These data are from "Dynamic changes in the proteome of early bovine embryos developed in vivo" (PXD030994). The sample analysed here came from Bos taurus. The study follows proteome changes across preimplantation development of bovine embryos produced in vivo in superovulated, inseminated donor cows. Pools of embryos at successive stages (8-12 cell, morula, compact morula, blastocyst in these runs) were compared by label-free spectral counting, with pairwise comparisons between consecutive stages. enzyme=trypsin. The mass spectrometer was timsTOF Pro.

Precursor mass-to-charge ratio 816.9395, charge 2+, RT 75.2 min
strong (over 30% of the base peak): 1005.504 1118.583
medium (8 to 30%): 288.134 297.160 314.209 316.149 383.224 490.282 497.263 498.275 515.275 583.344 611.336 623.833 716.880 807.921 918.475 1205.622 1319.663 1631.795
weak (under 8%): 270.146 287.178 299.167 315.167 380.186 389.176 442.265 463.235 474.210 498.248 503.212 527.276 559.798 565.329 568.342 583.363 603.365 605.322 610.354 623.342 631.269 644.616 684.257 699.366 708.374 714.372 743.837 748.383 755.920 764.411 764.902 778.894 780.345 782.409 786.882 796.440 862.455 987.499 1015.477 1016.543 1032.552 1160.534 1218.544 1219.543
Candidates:
#1 SILNSLSGEELETLK [99%]
Chemical formula: C70H121N17O27; Precursor error: +1.6 ppm; Matched intensity: 51%; Bonds covered: 8 of 14; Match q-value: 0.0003; Precursor neutral mass: 1631.864 Da; Residues whose order the peaks leave open: S1-I2, G8-E10, E12-K15
Marked peaks:
m/z 490.282: y4
m/z 603.365: y5 +L
m/z 918.475: y8 +GEE
m/z 1005.504: y9 +S
m/z 1118.583: y10 +L
m/z 559.798: y10 2+
m/z 1205.622: y11 +S
m/z 1319.663: y12 +N
m/z 716.880: y13 2+ +L
m/z 314.209: b3 +SIL
m/z 515.275: b5 +NS
m/z 987.499: y9-H2O
m/z 708.374: y13-NH3 2+
m/z 764.411: y14-H2O 2+
m/z 764.902: y14-NH3 2+
m/z 497.263: b5-H2O
m/z 498.248: b5-NH3
m/z 610.354: b6-H2O
m/z 611.336: b6-NH3
m/z 807.921: precursor-H2O 2+
m/z 315.167: internal LNS